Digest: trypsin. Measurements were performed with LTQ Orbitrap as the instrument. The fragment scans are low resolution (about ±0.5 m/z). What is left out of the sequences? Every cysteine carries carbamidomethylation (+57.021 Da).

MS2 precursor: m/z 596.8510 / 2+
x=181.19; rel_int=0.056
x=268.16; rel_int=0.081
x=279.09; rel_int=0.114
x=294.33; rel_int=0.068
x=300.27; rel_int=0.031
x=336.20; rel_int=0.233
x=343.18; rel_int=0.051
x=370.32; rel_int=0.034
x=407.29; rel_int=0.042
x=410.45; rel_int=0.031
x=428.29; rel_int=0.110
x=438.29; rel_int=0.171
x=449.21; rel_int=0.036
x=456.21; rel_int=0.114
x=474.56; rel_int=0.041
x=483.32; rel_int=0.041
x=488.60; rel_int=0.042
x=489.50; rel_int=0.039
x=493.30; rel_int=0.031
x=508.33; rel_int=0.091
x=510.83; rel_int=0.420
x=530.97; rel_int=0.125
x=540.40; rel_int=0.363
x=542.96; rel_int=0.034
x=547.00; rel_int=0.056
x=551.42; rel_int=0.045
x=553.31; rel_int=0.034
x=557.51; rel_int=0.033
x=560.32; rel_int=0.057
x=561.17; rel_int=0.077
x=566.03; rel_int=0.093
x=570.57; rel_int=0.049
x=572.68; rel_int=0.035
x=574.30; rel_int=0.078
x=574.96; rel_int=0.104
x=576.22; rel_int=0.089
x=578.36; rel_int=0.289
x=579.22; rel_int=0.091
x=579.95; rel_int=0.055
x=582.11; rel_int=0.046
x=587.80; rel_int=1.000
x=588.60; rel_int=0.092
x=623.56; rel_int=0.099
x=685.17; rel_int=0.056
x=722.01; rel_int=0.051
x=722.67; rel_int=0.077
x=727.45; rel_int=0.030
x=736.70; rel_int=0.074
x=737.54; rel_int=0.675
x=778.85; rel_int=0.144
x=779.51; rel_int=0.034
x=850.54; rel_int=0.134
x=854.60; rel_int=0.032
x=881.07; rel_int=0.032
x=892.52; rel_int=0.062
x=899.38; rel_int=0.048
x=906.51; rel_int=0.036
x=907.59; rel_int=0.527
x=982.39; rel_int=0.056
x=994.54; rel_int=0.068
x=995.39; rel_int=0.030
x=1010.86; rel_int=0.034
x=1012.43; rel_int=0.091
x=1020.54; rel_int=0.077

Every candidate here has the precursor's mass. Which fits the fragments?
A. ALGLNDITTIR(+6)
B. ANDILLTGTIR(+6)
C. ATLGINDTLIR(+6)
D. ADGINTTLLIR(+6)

C, peptide ATLGINDTLIR(+6). Match counts for b and y ions: 5 for A, 8 for B, 17 for C and 8 for D.

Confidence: very high, 99%
Interpreted peaks:
  181.19 y1
  268.16 b3-H2O
  294.33 y2
  343.18 b4
  407.29 y3
  428.29 a5
  438.29 b5-H2O
  456.21 b5
  508.33 y4
  510.83 y9++
  553.31 b6-NH3
  587.80 parent-H2O++
  623.56 y5
  737.54 y6
  850.54 y7
  899.38 b9
  907.59 y8
  994.54 b10-H2O
  995.39 b10-H2O isotope
  1012.43 b10
  1020.54 y9